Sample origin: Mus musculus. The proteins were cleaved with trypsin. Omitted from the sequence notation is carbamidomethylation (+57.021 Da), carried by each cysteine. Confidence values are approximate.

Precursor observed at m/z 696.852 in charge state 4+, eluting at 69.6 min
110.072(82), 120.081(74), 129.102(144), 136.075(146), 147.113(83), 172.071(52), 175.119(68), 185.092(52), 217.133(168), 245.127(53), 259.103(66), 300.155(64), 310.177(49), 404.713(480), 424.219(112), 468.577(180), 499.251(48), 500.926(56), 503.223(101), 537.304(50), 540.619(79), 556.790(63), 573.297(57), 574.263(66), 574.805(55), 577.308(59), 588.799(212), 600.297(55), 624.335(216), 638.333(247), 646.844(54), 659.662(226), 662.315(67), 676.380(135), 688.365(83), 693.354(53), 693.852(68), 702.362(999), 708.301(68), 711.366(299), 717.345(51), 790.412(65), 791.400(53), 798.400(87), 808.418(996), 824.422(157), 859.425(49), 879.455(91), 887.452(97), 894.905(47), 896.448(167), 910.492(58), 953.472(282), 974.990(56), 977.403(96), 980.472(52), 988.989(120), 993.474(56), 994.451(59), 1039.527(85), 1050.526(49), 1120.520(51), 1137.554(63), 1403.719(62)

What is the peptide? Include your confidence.
1. KRYEVPHEHVQPFSGNAPSSLNYK 99%

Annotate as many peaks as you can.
[(147.11, "y1 +K"), (310.18, "y2 +Y"), (424.22, "y3 +N"), (537.30, "y4 +L"), (624.34, "y5 +S"), (711.37, "y6 +S"), (808.42, "y7 +P"), (404.71, "y7^2"), (879.46, "y8 +A"), (1050.53, "y10 +GN"), (1137.55, "y11 +S"), (577.31, "b4"), (676.38, "b5 +V"), (910.49, "b7 +PH"), (1039.53, "b8 +E"), (588.80, "b9^2 +H"), (638.33, "b10^2 +V"), (1403.72, "b11 +Q"), (702.36, "b11^2"), (468.58, "b11^3"), (500.93, "b12^3 +P"), (824.42, "b13^2 +F"), (896.45, "b15^2 +SG"), (953.47, "b16^2 +N"), (988.99, "b17^2 +A"), (659.66, "b17^3"), (129.10, "y1-H2O"), (693.35, "y6-H2O"), (790.41, "y7-H2O"), (791.40, "y7-NH3"), (1120.52, "y11-NH3"), (693.85, "b11-NH3^2"), (859.43, "b14-NH3^2"), (887.45, "b15-H2O^2"), (980.47, "b17-NH3^2"), (172.07, "int GN"), (185.09, "int PS"), (217.13, "int PF-CO"), (245.13, "int PF"), (259.10, "int SGN"), (499.25, "int PSSLN"), (503.22, "int PFSGN"), (574.26, "int PFSGNA"), (662.32, "int PSSLNY"), (110.07, "imm(H)"), (120.08, "imm(F)"), (136.08, "imm(Y)")]